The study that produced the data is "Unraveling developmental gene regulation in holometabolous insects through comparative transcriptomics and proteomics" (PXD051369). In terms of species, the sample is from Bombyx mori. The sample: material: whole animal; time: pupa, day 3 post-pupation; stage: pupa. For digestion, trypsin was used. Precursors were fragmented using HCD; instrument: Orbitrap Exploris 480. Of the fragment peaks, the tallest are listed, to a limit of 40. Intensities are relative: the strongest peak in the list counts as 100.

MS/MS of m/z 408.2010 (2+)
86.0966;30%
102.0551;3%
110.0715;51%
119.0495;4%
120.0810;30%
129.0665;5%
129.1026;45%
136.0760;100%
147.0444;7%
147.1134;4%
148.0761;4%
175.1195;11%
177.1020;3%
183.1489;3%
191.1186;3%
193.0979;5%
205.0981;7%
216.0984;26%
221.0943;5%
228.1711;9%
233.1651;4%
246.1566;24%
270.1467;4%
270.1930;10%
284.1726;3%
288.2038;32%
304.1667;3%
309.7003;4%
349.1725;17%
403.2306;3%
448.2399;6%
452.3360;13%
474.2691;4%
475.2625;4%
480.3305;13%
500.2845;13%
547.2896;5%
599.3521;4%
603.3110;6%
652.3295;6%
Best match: YGFVKDS
Probability: 0.95
Mass error: +1.6 ppm; Species: Bombyx mori; Neutral mass: 814.387 Da; Residues whose order the peaks leave open: K5-S7
Explained peaks: 349.17: y3, 448.24: y4, 652.33: y6, 221.09: b2, 193.10: a2, 304.17: int(GFV), 120.08: immonium F, 136.08: immonium Y